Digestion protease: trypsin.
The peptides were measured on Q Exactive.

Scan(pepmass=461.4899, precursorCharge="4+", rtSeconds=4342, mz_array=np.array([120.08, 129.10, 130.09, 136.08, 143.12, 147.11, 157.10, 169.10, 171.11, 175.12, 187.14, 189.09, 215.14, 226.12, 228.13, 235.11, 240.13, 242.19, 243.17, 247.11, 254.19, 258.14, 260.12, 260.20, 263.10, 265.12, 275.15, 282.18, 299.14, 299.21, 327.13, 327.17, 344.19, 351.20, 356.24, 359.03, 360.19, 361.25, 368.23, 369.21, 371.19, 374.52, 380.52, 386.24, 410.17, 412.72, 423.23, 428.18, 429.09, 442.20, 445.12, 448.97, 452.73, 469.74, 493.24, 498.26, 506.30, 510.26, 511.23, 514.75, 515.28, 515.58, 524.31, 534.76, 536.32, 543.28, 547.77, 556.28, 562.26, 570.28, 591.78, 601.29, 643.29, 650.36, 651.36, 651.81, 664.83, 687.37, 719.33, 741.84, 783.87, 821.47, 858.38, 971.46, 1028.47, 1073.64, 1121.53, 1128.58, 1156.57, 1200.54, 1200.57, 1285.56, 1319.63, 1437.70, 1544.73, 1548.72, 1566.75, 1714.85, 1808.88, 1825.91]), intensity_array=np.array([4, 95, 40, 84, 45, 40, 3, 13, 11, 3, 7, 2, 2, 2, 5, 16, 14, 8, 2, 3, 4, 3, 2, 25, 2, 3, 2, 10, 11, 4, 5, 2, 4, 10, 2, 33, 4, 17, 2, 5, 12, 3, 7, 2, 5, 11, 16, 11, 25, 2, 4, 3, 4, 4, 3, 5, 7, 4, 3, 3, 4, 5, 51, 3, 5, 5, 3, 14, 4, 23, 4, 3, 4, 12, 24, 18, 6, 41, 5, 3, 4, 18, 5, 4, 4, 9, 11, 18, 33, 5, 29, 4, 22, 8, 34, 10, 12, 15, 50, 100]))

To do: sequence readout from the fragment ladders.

For the precursor at m/z 461.4899 in charge state 4+, the neutral mass is 1841.930 Da.

Here is the y series, read from the C-terminus and starting from water plus a proton (19.018):
y1 147.11: +128.09 = K
y2 260.20: +113.09 = L/I
y3 361.25: +101.05 = T
y4 524.31: +163.06 = Y
y5 687.37: +163.06 = Y
y? 1200.57: +513.20 = a stretch that the mass alone does not identify
y? 1544.73: +344.16 = a stretch that the mass alone does not identify
y? 1714.85: +170.12 = possibly A + V, or G + L/I (order not shown)
Difference between MH+ and the last y ion: 128.09 = K

b ions: N-terminus first, starting mass one proton (1.007):
b? 299.21: +298.20 = a stretch that the mass alone does not identify
b? 386.24: +87.03 = S
b? 515.28: +129.04 = E
b? 1156.57: +641.29 = a stretch that the mass alone does not identify
b? 1319.63: +163.06 = Y

Given the precursor mass, the b ion at 515.28 and the y ion at 1200.57 break bonds that are 128.10 apart: K

So far the sequence reads K{170.12}SEK{513.20}YYTLK, with masses in place of the unread parts. Mass does not tell L from I, so L stands for either.

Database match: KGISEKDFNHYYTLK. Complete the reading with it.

GI weighs 170.106, for the gap of 170.12.
DFNH weighs 513.197, for the gap of 513.20.
Calculated mass 1841.931 Da; observed 1841.930 Da.

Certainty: confident, 99%
Fragment annotation:
129.10 → y1-H2O
136.08 → immonium Y
524.31 → y4
143.12 → int(GI-CO)
687.37 → y5
130.09 → y1-NH3
147.11 → y1
1544.73 → y12
1156.57 → b10
1200.57 → y9
260.20 → y2
570.28 → b10-NH3(2+)
1319.63 → b11
1128.58 → a10
651.81 → b11-NH3(2+)
361.25 → y3
235.11 → int(DF-CO)
1714.85 → y14
169.10 → b2-NH3
371.19 → b7-NH3(2+)
171.11 → int(GI)
412.72 → y6(2+)
299.14 → int(YY-CO)
428.18 → int(YYT)
282.18 → b3-NH3
242.19 → y2-H2O
506.30 → y4-H2O
187.14 → int(TL-CO)
664.83 → y10(2+)
410.17 → int(YYT-H2O)
369.21 → b4-NH3
327.13 → int(YY)
543.28 → y8(2+)
515.58 → y12(3+)
498.26 → b5-NH3
510.26 → b9(2+)
783.87 → b13-NH3(2+)
299.21 → b3
469.74 → y7(2+)
344.19 → y5(2+)
515.28 → b5
591.78 → y9-H2O(2+)
265.12 → int(YT)
534.76 → y8-NH3(2+)
247.11 → int(YT-H2O)
258.14 → b5(2+)
263.10 → int(DF)
386.24 → b4
368.23 → b4-H2O
243.17 → y2-NH3
215.14 → int(TL)